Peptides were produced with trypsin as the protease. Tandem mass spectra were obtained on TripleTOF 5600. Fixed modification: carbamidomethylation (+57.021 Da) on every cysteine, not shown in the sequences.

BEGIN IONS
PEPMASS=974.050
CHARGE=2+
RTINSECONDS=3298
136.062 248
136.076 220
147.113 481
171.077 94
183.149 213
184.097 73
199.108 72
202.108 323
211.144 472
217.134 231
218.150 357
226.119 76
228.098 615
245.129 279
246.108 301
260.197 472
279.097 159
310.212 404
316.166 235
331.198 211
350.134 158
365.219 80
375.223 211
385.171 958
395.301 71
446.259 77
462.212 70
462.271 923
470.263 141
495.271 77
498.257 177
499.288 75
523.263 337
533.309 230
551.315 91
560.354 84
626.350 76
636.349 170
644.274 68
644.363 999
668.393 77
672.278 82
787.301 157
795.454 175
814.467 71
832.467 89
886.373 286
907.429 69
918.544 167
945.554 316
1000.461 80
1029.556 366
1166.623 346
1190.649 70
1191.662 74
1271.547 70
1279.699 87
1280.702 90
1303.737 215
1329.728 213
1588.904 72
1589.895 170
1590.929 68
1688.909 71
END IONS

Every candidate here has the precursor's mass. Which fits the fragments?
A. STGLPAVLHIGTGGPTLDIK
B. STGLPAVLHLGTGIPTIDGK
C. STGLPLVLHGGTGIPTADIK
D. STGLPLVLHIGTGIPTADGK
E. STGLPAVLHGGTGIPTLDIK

C = STGLPLVLHGGTGIPTADIK.

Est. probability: 99%
Fragment ions: y6 = 644.36; int. PTAD = 385.17; b3-H2O = 228.10; y1 = 147.11; y2 = 260.20; int. PLV = 310.21; y11 = 1029.56; y12 = 1166.62; b3 = 246.11; b14 = 1303.74; y3 = 375.22; int. PTADI = 498.26; b9 = 918.54; b2-H2O = 171.08; b6-H2O = 551.32; y13 M+1 = 1280.70; y13 = 1279.70; int. PLVLH = 560.35; b7 = 668.39; y4 = 446.26; y6-H2O = 626.35; b13 M+1 = 1191.66; y16 = 1588.90; y8 = 814.47; b13 = 1190.65